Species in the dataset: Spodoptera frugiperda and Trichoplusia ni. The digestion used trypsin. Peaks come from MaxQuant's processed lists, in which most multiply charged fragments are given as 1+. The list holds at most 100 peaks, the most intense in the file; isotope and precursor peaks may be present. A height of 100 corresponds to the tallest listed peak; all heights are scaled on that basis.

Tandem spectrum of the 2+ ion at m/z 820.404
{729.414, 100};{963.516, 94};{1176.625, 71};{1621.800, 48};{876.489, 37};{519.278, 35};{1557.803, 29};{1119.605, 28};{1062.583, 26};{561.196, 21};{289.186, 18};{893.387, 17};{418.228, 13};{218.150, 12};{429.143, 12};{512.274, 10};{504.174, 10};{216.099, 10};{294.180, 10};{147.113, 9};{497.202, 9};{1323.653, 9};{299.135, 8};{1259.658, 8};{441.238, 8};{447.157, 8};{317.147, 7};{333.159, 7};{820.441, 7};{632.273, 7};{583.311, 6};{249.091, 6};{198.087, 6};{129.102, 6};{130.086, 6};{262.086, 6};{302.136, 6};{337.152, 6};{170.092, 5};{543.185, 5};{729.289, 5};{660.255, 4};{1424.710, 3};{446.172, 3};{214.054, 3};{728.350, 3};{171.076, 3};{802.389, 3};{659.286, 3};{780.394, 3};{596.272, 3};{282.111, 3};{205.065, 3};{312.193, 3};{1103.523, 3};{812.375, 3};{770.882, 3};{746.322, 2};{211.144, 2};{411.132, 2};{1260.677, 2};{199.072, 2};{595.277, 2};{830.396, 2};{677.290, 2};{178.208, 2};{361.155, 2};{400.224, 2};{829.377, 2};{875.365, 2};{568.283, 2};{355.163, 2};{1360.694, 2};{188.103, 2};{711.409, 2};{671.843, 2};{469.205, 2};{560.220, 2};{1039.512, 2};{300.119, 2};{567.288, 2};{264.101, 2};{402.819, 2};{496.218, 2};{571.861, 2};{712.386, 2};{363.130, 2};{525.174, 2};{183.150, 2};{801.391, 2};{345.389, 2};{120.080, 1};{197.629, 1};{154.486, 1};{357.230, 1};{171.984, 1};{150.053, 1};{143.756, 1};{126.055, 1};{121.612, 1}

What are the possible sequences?
QSTM(+15.99)GGVSFPITEAAK [very strong, 99%]

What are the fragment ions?
120.08 = immonium F, 129.10 = y1-H2O, 130.09 = y1-NH3, 147.11 = y1, 183.15 = int PI-CO, 188.10 = a2, 198.09 = b2-H2O, 199.07 = b2-NH3, 205.07 = int M(+15.99)G, 211.14 = int PI, 216.10 = b2, 218.15 = y2, 249.09 = int TM(+15.99), 262.09 = int M(+15.99)GG, 289.19 = y3, 294.18 = int PIT-H2O, 299.14 = b3-H2O, 300.12 = b3-NH3, 302.14 = int TEA, 312.19 = int PIT, 317.15 = b3, 361.16 = int M(+15.99)GGV, 400.22 = y4-H2O, 418.23 = y4, 446.17 = b4-H2O, 447.16 = b4-NH3, 504.17 = b5-NH3, 512.27 = int PITEA, 519.28 = y5, 560.22 = b6-H2O, 561.20 = b6-NH3, 583.31 = int PITEAA, 659.29 = b7-H2O, 677.29 = b7, 711.41 = y7-H2O, 712.39 = y7-NH3, 729.41 = y7, 746.32 = b8-H2O, 876.49 = y8, 893.39 = b9-H2O, 963.52 = y9, 1062.58 = y10, 1103.52 = b11-H2O, 1119.61 = y11, 1176.63 = y12, 1259.66 = y13-CH4SO, 1323.65 = y13, 1424.71 = y14